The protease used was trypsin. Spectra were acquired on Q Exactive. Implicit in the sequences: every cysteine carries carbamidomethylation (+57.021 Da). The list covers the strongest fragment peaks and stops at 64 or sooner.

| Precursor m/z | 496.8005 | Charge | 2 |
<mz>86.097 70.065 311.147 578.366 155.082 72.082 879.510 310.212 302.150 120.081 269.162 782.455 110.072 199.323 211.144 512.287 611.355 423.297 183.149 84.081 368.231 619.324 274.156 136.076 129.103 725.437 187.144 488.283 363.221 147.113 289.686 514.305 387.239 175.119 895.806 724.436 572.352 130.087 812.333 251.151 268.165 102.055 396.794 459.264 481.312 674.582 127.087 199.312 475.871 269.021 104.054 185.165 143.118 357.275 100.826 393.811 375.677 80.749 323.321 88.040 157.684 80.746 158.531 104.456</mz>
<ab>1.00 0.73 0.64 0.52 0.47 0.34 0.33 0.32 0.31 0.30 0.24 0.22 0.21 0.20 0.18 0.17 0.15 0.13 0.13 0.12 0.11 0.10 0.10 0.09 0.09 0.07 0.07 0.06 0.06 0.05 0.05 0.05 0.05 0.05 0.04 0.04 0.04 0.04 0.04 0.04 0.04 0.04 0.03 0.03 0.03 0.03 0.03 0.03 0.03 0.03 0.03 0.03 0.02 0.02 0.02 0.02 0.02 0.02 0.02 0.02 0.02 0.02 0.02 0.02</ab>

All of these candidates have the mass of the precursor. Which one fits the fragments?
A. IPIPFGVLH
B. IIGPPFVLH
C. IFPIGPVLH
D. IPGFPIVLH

Option D. Matched b and y ions stand at 6 for A, 4 for B, 4 for C and 13 for D.

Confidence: 0.98
Fragment ions:
y2	269.162
y3	368.231
y4	481.312
y5	578.366
y5^2+	289.686
y6	725.437
y6^2+	363.221
y7	782.455
y8	879.510
b2	211.144
b3	268.165
b5	512.287
b7	724.436
y2-H2O	251.151
a2	183.149
prec-NH3^2+	488.283
internal-PG-CO	127.087
internal-PG	155.082
internal-PGF	302.150
internal-PIV	310.212
internal-PIVL	423.297
internal-PGFPIV	611.355
imm. P	70.065
imm. V	72.082
imm. L/I	86.097
imm. H	110.072
imm. F	120.081